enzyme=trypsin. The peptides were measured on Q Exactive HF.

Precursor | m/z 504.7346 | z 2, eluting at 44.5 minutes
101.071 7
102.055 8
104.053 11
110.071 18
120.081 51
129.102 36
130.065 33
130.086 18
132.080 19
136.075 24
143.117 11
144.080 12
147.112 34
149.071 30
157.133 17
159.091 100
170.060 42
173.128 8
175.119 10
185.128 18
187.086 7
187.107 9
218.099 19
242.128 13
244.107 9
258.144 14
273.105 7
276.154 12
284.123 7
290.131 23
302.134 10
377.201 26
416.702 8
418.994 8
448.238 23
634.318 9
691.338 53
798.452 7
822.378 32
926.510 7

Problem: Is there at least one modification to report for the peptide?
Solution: None.

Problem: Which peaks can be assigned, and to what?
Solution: 147.112 [y1], 276.154 [y2], 377.201 [y3], 448.238 [y4], 634.318 [y5], 691.338 [y6], 822.378 [y7], 129.102 [y1-H2O], 130.086 [y1-NH3], 258.144 [y2-H2O], 290.131 [a2], 244.107 [int(GW)], 284.123 [int(ATE-H2O)], 302.134 [int(ATE)], 102.055 [imm(E)], 104.053 [imm(M)], 159.091 [imm(W)]

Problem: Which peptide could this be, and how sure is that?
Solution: WMGWATEK
Probability: 0.99
Competing matches: none in contention

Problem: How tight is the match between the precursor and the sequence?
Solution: theoretical_mz=504.7340; error=+1.1 ppm.